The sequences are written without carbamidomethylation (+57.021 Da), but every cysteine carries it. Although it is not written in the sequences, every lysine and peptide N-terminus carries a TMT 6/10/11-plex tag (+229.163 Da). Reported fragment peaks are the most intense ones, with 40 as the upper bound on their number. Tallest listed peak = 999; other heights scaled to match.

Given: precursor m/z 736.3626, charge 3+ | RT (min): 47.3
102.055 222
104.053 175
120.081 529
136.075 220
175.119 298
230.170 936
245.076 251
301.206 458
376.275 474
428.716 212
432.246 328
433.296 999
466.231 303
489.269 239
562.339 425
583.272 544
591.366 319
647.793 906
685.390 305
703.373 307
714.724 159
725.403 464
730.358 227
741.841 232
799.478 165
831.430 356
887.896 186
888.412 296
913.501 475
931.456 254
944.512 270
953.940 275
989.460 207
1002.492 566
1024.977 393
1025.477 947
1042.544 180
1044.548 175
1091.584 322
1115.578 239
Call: unknown
Precursor neutral mass: 2206.066 Da

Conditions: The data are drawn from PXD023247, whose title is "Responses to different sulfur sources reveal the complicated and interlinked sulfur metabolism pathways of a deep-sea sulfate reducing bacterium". Sample species: Oceanidesulfovibrio marinus. Conditions of this sample: run type: fraction series; strain: CS1; material: cells. The digestion used trypsin. Acquired on Q Exactive Plus with HCD.